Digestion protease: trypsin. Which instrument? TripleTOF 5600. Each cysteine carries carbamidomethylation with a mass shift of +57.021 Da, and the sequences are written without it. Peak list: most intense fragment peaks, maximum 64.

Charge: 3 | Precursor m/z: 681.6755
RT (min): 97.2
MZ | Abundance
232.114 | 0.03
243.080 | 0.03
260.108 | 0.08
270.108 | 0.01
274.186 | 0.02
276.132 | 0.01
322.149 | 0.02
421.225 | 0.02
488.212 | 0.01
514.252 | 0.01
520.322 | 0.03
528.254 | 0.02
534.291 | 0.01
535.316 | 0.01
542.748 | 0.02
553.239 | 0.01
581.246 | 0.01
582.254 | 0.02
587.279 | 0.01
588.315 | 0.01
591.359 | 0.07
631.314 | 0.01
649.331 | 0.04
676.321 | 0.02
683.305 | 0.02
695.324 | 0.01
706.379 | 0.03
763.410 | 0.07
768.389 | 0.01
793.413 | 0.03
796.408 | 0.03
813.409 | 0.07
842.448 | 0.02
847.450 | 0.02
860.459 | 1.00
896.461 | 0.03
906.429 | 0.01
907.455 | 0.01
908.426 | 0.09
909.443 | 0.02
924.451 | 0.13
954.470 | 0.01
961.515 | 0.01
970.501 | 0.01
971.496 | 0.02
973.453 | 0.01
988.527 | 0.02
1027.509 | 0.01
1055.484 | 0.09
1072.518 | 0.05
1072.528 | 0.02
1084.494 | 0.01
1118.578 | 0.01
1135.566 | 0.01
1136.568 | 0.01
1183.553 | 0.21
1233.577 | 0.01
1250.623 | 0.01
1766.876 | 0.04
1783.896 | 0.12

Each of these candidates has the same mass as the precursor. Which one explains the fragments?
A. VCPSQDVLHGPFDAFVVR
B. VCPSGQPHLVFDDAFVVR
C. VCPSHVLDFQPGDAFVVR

Candidate C.

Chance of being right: 0.99
Explained peaks: {"y8": 860.46, "b10": 1183.55, "y16": 1783.90, "b9": 1055.48, "b8": 908.43, "b2": 260.11, "y7": 763.41, "y5": 591.36, "int PSHVLD": 649.33, "y16-NH3": 1766.88, "a2": 232.11, "y6": 706.38, "b7": 793.41, "y4": 520.32, "y9": 988.53, "int PSH": 322.15, "y9-NH3": 971.50, "y8-H2O": 842.45, "y2": 274.19, "b9++": 528.25, "int DFQP": 488.21, "y11": 1250.62, "y10-NH3": 1118.58, "y11-NH3": 1233.58, "b5": 581.25, "y9-H2O": 970.50, "int PGD": 270.11, "int PGDAFV": 587.28, "int FQ": 276.13}